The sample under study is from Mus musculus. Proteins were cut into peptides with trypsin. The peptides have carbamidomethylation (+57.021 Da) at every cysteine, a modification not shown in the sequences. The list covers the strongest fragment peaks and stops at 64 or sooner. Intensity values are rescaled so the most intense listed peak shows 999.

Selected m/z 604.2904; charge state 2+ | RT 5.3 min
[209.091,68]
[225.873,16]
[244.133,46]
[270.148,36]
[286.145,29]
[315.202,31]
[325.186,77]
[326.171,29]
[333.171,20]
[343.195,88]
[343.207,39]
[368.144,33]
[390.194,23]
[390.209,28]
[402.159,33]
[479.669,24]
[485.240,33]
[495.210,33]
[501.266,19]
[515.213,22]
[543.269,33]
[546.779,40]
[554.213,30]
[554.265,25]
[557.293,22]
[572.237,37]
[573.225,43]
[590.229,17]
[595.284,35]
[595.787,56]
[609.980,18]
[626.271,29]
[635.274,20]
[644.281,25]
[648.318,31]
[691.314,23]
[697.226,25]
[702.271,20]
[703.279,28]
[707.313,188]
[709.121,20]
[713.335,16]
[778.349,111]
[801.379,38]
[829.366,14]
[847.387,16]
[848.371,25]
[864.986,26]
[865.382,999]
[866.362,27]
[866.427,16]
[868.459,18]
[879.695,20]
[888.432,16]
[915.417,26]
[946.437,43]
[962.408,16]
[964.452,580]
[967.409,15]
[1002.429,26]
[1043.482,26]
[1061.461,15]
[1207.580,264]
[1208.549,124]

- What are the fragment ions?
  y3 333.171 | y4 390.194 | y7 707.313 | y8 778.349 | y9 865.382 | y10 964.452 | y11++ 546.779 | b3 343.195 | b5 501.266 | b11 1061.461 | y10-H2O 946.437 | b3-H2O 325.186 | b3-NH3 326.171 | b7-H2O 713.335 | a3 315.202 | prec-H2O++ 595.284

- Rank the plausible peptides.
  DKVSATESGGEK (near certain, 99%)